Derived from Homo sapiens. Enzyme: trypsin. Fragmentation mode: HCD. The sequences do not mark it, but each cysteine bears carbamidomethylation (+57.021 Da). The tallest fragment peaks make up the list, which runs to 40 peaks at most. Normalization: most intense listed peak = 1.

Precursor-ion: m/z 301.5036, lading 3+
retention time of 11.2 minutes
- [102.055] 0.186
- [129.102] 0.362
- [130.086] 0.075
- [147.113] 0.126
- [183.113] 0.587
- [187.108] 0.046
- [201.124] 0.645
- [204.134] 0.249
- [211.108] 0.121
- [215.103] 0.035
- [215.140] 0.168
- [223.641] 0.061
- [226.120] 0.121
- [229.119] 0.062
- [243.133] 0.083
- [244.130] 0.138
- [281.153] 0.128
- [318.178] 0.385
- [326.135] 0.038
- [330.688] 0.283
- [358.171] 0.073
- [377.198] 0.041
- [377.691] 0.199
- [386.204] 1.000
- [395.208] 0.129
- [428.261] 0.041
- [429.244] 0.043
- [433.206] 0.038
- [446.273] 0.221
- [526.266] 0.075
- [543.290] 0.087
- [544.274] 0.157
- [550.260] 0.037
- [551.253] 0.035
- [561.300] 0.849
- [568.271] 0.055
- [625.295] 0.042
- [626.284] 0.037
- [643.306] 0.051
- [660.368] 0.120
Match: IEVDKNGK (almost certain)
PTMs: none
Molecular formula: C38H67N11O14
Theoretical neutral mass: 901.4869 Da
Precursor error: +2.3 ppm
Protein: Versican core protein (VCAN, P13611)
Protein's organism: Homo sapiens
Residues the ladder does not order: none
Identified fragments: 386.204: y7-H2O++ | 561.300: y5 | 201.124: EV-CO internal | 318.178: y3 | 129.102: y1-H2O | 330.688: y6++ | 204.134: y2 | 446.273: y4 | 102.055: imm(E) | 215.140: a2 | 544.274: y5-NH3 | 244.130: DK internal | 395.208: y7++ | 281.153: y5++ | 147.113: y1 | 211.108: EV-H2O internal | 660.368: y6 | 543.290: y5-H2O | 243.133: b2 | 130.086: y1-NH3 | 358.171: DKN internal | 229.119: EV internal | 223.641: y4++ | 187.108: y2-NH3 | 429.244: y4-NH3 | 428.261: y4-H2O | 215.103: VD internal